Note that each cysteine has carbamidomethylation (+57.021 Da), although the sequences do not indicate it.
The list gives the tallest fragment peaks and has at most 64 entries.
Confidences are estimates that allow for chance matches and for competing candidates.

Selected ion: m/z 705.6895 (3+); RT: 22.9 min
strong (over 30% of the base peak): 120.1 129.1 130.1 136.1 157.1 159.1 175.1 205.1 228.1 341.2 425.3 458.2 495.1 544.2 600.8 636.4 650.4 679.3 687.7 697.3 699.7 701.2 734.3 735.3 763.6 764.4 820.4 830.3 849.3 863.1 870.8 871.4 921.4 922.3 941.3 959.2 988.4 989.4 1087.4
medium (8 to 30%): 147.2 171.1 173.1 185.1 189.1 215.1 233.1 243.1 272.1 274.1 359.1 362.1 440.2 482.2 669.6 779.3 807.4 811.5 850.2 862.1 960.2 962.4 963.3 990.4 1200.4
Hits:
1. DGTTTLNLVIKEENEGPER [confident]
Modified residues: none | Precursor mass error: -1.2 ppm | Bond coverage: 13 of 18 | Taxon: Drosophila melanogaster
Fragment assignments:
- y1+, 175.1
- y4+, 458.2
- y6+, 701.2
- y7+, 830.3
- y8+, 959.2
- y9+, 1087.4
- y9++, 544.2
- y10+, 1200.4
- y10++, 600.8
- y11++, 650.4
- y13++, 763.6
- y14++, 820.4
- y15++, 870.8
- y16++, 921.4
- b2+, 173.1
- b3+, 274.1
- y1-H2O+, 157.1
- y4-H2O+, 440.2
- y14-H2O++, 811.5
- y15-H2O++, 862.1
- b18-NH3++ or b18-H2O++, 962.4
- prec-H2O+++, 699.7
- y8+ isotope, 960.2

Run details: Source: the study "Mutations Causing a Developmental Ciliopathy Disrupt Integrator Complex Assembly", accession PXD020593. Organisms in this study: Drosophila melanogaster and Homo sapiens. Sample details: strain: S2. Proteolysis was carried out with trypsin. Instrument | Orbitrap Fusion. Fragments were measured at unit resolution, so match them within 0.5 m/z.